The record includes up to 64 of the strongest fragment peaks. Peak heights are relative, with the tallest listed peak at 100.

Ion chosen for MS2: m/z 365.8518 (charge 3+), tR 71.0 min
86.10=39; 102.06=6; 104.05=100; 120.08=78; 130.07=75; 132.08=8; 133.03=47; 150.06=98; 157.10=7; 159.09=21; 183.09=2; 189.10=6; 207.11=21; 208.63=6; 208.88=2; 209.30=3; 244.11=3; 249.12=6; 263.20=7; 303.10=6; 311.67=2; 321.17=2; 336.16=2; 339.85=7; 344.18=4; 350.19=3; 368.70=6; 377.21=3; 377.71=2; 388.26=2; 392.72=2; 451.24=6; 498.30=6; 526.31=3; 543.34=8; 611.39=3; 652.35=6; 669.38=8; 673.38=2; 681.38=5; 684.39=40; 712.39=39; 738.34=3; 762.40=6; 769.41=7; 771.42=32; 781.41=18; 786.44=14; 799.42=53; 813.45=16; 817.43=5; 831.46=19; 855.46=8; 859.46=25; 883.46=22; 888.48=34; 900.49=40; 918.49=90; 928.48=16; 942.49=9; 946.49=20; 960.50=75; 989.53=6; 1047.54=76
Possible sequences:
1. SPRKGWSFM: very strong, 99%
Theoretical neutral mass: 1094.5331 Da
Explained intensity: 47%
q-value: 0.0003
Source protein: Procollagen-lysine,2-oxoglutarate 5-dioxygenase 2 (PLOD2, O00469)
Labelled peaks: 104.05 is imm. M, 120.08 is imm. F, 150.06 is y1, 157.10 is a2, 159.09 is imm. W, 526.31 is b5, 684.39 is a6, 712.39 is b6, 771.42 is a7, 781.41 is b7-H2O, 799.42 is b7, 918.49 is a8, 928.48 is b8-H2O, 946.49 is b8

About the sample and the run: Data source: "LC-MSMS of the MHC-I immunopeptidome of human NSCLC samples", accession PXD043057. The sample was sourced from Homo sapiens. Recorded for this sample: material: lung tumor tissue; clinical group: non-small cell lung carcinoma; extract: MHC class I immunoprecipitation (W6/32), eluted peptides. Was there a digestion step? No, the peptides were measured without protease treatment. Instrument for these spectra: orbitrap.